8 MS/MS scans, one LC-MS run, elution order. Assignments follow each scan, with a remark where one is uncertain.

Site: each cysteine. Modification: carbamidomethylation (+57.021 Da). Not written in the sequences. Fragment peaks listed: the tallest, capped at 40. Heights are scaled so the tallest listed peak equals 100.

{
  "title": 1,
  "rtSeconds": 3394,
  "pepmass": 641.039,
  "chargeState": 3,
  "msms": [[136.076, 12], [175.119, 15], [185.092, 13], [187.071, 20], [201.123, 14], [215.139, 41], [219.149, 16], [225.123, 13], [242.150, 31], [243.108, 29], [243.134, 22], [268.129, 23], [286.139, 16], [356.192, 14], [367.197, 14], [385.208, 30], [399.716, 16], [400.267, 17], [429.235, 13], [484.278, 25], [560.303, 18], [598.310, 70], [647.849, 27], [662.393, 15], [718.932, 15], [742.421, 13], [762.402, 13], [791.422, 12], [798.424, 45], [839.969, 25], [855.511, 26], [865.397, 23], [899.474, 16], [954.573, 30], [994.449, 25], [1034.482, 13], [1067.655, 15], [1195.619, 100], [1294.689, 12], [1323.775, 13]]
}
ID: LQNQLQGAIVIERPNVK via the M+1 peak
Confidence: fairly confident, 90%
Interpreted peaks: {"742.421": "y6", "855.511": "y7", "954.573": "y8", "1067.655": "y9", "1323.775": "y12", "662.393": "y12++", "718.932": "y13++", "242.150": "b2", "356.192": "b3", "225.123": "b2-NH3"}

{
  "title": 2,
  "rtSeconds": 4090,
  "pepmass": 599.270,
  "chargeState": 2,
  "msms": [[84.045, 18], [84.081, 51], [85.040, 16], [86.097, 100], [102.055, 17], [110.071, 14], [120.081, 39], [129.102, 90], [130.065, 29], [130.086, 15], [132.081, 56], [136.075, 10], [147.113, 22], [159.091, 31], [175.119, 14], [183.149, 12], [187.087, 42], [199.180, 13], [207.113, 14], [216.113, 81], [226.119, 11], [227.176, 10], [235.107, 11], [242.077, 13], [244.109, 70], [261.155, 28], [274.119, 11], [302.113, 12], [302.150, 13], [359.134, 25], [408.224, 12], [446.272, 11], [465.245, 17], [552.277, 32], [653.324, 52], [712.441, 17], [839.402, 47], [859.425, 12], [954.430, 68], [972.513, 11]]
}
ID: GWN(+0.98)WTSGFNK
Confidence: confident, 99%
Interpreted peaks: {"147.113": "y1", "261.155": "y2", "408.224": "y3", "465.245": "y4", "552.277": "y5", "653.324": "y6", "839.402": "y7", "954.430": "y8", "244.109": "b2", "359.134": "b3", "129.102": "y1-H2O", "130.086": "y1-NH3", "216.113": "a2", "274.119": "internal WN(+0.98)-CO", "302.113": "internal WN(+0.98)", "84.081": "immonium K-NH3", "120.081": "immonium F", "159.091": "immonium W"}

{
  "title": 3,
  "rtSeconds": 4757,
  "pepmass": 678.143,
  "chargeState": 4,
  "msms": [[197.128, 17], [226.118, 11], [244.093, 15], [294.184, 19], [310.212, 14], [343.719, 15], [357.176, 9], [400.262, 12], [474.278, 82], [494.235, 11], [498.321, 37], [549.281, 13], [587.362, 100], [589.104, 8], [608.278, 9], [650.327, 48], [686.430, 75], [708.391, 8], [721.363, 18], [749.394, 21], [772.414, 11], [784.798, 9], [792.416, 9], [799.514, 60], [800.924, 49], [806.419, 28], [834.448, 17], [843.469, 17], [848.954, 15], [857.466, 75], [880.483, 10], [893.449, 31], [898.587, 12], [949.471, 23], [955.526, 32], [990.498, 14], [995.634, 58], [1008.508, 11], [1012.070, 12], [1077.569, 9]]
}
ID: NELHNLLDKPQLQGIPVLVLGNKR via the M+1 peak
Confidence: fairly confident, 90%
Interpreted peaks: {"474.278": "y4", "587.362": "y5", "294.184": "y5++", "686.430": "y6", "343.719": "y6++", "799.514": "y7", "400.262": "y7++", "898.587": "y8", "995.634": "y9", "498.321": "y9++", "784.798": "y21+++", "244.093": "b2", "357.176": "b3", "494.235": "b4", "608.278": "b5", "721.363": "b6", "834.448": "b7", "949.471": "b8", "1077.569": "b9", "708.391": "b12++", "772.414": "b13++", "800.924": "b14++", "857.466": "b15++", "955.526": "b17++", "1012.070": "b18++", "792.416": "b14-NH3++", "848.954": "b15-NH3++", "197.128": "internal PV", "226.118": "internal PQ", "310.212": "internal IPV"}

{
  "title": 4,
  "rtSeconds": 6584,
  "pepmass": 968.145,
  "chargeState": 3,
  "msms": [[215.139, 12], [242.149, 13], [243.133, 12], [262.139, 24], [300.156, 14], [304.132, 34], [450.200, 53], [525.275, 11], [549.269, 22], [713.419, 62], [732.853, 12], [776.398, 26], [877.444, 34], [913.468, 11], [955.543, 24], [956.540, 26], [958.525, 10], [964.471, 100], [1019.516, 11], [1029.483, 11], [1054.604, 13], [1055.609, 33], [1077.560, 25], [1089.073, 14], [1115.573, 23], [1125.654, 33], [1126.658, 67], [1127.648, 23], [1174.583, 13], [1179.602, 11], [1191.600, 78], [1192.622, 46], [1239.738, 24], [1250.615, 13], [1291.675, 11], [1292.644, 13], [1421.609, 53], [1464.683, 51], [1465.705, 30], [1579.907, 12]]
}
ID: TAMVELINKDYADFVNLSTNLVGMDK via the M+1 peak
Confidence: tentative, 50%
Runners-up: TAMVELINKDYADFVN(+0.98)LSTNLVGMDK, doubtful, 25%; TAMVELIN(+0.98)KDYADFVNLSTNLVGMDK, doubtful, 15%
Interpreted peaks, assuming the first: {"262.139": "y2", "450.200": "y4", "549.269": "y5", "776.398": "y7", "877.444": "y8", "964.471": "y9", "1077.560": "y10", "1191.600": "y11", "304.132": "b3", "1115.573": "b10", "732.853": "b13++", "1174.583": "y11-NH3", "215.139": "internal EL-CO", "243.133": "internal EL"}

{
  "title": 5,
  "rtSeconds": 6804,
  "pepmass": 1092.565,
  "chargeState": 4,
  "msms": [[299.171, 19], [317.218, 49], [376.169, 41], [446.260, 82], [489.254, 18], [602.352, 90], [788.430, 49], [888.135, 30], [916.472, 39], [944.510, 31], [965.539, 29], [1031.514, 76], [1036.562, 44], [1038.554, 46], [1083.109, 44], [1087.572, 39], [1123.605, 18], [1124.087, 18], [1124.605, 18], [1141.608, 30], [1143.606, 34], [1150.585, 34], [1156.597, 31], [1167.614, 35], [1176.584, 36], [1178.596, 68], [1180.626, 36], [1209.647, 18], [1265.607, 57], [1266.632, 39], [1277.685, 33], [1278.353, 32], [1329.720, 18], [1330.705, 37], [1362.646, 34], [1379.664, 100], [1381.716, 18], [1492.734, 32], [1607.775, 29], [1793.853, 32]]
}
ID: LTPFMLGALVAMYEHKIFVQGIIWDINSFDQWGVELGK via the M+1 peak
Confidence: fairly confident, 90%
Interpreted peaks: {"317.218": "y3", "446.260": "y4", "602.352": "y6", "788.430": "y7", "1031.514": "y9", "1178.596": "y10", "1265.607": "y11", "1379.664": "y12", "1492.734": "y13", "1607.775": "y14", "1793.853": "y15", "944.510": "b9", "1362.646": "y12-NH3", "299.171": "internal QGI", "376.169": "internal PFM", "489.254": "internal PFML"}

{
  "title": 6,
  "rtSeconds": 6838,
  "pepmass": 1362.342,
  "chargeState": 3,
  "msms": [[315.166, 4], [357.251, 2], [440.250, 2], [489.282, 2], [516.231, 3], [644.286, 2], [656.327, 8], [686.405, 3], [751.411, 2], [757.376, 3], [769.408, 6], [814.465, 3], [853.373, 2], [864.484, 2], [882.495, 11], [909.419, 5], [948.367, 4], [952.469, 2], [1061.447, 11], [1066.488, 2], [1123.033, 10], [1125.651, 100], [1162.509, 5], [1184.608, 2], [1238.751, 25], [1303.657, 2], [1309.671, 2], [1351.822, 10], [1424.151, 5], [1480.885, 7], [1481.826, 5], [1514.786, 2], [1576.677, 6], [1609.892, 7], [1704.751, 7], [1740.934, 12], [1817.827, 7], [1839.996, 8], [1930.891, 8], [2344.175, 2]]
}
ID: GHYGSWEMITGDEIQILSNLVMEELLPTLQTDLLPK via the M+1 peak
Confidence: fairly confident, 85%
Interpreted peaks: {"357.251": "y3", "686.405": "y6", "814.465": "y7", "1125.651": "y10", "1238.751": "y11", "1351.822": "y12", "1480.885": "y13", "1609.892": "y14", "1740.934": "y15", "1839.996": "y16", "948.367": "b8", "1061.447": "b9", "1162.509": "b10", "1576.677": "b14", "1704.751": "b15", "1817.827": "b16", "909.419": "b16++", "1930.891": "b17", "1066.488": "b19++", "1123.033": "b20++", "315.166": "internal LSN", "440.250": "internal PTLQ", "656.327": "internal PTLQTD"}

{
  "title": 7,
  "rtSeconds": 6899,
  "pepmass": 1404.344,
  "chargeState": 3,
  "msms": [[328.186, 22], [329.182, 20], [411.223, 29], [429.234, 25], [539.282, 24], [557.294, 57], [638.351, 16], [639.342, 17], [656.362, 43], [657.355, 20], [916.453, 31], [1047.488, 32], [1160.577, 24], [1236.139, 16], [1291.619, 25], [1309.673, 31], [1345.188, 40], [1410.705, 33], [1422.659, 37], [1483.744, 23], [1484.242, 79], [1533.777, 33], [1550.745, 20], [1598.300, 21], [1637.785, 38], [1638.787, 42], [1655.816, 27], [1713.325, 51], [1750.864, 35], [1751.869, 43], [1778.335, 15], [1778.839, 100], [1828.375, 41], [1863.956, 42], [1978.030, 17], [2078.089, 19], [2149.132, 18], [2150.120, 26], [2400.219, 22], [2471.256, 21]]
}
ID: VDLTQVMDDEVFMAFASYATIILSKMMLMSTATAFYR
Confidence: fairly confident, 90%
Interpreted peaks: {"916.453": "y8", "1047.488": "y9", "1160.577": "y10", "1291.619": "y11", "1422.659": "y12", "1550.745": "y13", "1637.785": "y14", "1750.864": "y15", "1863.956": "y16", "2078.089": "y18", "2149.132": "y19", "1483.744": "y26++", "1778.335": "y31++", "328.186": "b3", "429.234": "b4", "557.294": "b5", "656.362": "b6", "1828.375": "b33++", "411.223": "b4-H2O", "539.282": "b5-H2O", "638.351": "b6-H2O", "639.342": "b6-NH3", "329.182": "internal TQV", "1484.242": "y26++ iso1", "1638.787": "y14 iso1", "1751.869": "y15 iso1", "2150.120": "y19 iso1"}

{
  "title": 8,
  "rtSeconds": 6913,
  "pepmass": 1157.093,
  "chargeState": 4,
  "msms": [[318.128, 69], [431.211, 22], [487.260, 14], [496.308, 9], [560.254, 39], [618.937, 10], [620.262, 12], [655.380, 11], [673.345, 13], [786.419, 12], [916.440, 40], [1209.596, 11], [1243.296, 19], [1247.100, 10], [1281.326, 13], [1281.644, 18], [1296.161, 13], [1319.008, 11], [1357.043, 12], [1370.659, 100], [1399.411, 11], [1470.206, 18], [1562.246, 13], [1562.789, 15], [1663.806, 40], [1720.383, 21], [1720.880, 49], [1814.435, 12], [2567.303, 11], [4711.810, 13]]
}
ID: MWLEILLTSVLGFAIYWFISRDKEETLPLEDGWWGPGTR
Confidence: fairly confident, 90%
Interpreted peaks: {"487.260": "y5", "916.440": "y8", "1370.659": "y12", "1663.806": "y28++", "1720.383": "y29++", "318.128": "b2", "431.211": "b3", "560.254": "b4", "673.345": "b5", "786.419": "b6", "1562.789": "b26-H2O++", "1720.880": "y29++ iso1"}

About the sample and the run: organism=Homo sapiens. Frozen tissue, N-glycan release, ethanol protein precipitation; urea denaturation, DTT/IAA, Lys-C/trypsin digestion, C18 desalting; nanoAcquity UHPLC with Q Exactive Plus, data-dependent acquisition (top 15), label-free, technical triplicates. Cleaved with trypsin. Fragment ions were generated by HCD.